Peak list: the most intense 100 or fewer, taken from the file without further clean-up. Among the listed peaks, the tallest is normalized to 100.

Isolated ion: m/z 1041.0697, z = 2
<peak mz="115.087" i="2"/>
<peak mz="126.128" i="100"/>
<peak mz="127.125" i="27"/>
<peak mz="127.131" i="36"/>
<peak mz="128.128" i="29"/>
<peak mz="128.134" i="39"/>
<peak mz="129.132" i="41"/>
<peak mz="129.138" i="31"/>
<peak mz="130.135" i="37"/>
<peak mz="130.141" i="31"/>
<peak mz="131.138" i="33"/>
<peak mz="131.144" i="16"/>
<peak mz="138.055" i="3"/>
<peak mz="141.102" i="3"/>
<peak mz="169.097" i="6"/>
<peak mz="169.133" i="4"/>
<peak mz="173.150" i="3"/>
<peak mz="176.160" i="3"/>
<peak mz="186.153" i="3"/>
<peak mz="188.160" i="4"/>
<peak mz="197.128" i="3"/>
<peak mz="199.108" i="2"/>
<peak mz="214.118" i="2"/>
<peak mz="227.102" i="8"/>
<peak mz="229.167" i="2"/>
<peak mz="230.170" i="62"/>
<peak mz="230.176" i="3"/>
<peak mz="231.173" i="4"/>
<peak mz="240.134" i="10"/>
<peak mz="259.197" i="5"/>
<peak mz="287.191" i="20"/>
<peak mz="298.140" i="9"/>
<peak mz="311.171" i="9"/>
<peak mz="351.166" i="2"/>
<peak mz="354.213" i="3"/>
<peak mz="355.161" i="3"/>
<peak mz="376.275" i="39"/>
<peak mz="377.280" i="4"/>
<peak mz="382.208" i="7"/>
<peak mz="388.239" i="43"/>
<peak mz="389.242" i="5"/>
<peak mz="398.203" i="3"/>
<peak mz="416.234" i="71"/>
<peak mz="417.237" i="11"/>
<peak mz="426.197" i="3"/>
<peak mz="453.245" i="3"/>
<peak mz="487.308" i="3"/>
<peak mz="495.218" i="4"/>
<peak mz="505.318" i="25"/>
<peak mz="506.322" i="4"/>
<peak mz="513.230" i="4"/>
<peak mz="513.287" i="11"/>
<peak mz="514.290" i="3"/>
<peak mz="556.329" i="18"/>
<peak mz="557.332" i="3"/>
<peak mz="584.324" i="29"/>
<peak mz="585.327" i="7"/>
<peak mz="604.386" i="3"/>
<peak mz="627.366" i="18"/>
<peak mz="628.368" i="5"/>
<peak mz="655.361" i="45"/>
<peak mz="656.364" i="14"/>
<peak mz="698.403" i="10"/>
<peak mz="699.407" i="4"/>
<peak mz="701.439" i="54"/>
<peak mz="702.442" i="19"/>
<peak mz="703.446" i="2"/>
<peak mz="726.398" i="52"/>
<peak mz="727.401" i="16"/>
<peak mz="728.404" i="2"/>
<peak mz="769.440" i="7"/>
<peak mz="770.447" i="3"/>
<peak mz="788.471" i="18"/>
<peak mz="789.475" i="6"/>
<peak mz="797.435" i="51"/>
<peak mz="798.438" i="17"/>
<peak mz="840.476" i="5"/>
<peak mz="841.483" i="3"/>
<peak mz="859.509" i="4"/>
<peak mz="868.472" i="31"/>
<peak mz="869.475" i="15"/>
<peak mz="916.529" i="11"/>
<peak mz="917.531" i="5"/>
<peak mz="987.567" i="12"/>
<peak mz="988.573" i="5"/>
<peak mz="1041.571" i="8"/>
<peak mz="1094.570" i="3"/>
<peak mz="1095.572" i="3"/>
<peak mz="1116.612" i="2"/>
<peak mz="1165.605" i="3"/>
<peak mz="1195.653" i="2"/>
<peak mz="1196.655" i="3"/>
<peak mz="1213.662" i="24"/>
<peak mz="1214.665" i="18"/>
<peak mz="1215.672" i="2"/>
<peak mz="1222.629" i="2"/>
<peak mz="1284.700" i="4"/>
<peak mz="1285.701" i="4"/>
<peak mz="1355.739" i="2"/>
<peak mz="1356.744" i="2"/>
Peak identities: y1 = 376.28; y2 = 505.32; y3 = 604.39; y4 = 701.44; y5 = 788.47; y6 = 859.51; y7 = 916.53; y8 = 987.57; y9 = 1116.61; y10 = 1213.66; y11 = 1284.70; y12 = 1355.74; b1 = 287.19; b2 = 416.23; b3 = 513.29; b4 = 584.32; b5 = 655.36; b6 = 726.40; b7 = 797.44; b8 = 868.47; b10 = 1094.57; b11 = 1165.61; b12 = 1222.63; y2-H2O = 487.31; y10-H2O = 1195.65; a1 = 259.20; a2 = 388.24; a4 = 556.33; a5 = 627.37; a6 = 698.40; a7 = 769.44; a8 = 840.48; internal PA-CO = 141.10; internal PA = 169.10; internal PV-CO = 169.13; internal PV = 197.13; internal EP-CO = 199.11; internal AAA = 214.12; internal EP = 227.10; internal PAA = 240.13; internal EPA = 298.14; internal PAAA = 311.17; internal PEAG = 355.16; internal PAAAA = 382.21; internal PEAGA = 426.20; internal PAAAAA = 453.25; internal PEAGAS = 513.23; cleaved tag = 230.17; tag reporter = 126.13; tag reporter = 127.13; tag reporter = 127.13; tag reporter = 128.13; tag reporter = 128.13; tag reporter = 129.13; tag reporter = 129.14; tag reporter = 130.14; tag reporter = 130.14; tag reporter = 131.14; tag reporter = 131.14; cleaved tag+i = 231.17; y1+i = 377.28; a2+i = 389.24; b2+i = 417.24; y2+i = 506.32; b3+i = 514.29; a4+i = 557.33; b4+i = 585.33; a5+i = 628.37; b5+i = 656.36; a6+i = 699.41; y4+i = 702.44; y4+2i = 703.45; b6+i = 727.40; b6+2i = 728.40; a7+i = 770.45; y5+i = 789.48; b7+i = 798.44; a8+i = 841.48; b8+i = 869.48; y7+i = 917.53; y8+i = 988.57; b10+i = 1095.57; y10-H2O+i = 1196.66; y10+i = 1214.67; y10+2i = 1215.67; y11+i = 1285.70; y12+i = 1356.74
Best hit: (tmt)-GEPAAAAAPEAGASPVEK(tmt) (0.99)
Modifications: a TMT 6/10/11-plex tag on the N-terminus and a TMT 6/10/11-plex tag on K18
Chemical formula: C85[13C]8H151N21[15N]2O30
Calculated monoisotopic mass: 2080.1206 Da
Precursor mass error: +2.0 ppm
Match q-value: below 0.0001
Protein: Myristoylated alanine-rich C-kinase substrate (MARCKS, P29966)
Location: 88-105
Observed mass: 2080.125 Da

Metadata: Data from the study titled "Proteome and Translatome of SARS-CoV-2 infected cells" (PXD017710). The sample was prepared from Homo sapiens. The sample: run type: fraction series; material: cells; fraction: 2. The sample was digested using trypsin. Spectra were acquired by HCD fragmentation; the instrument was Q Exactive HF.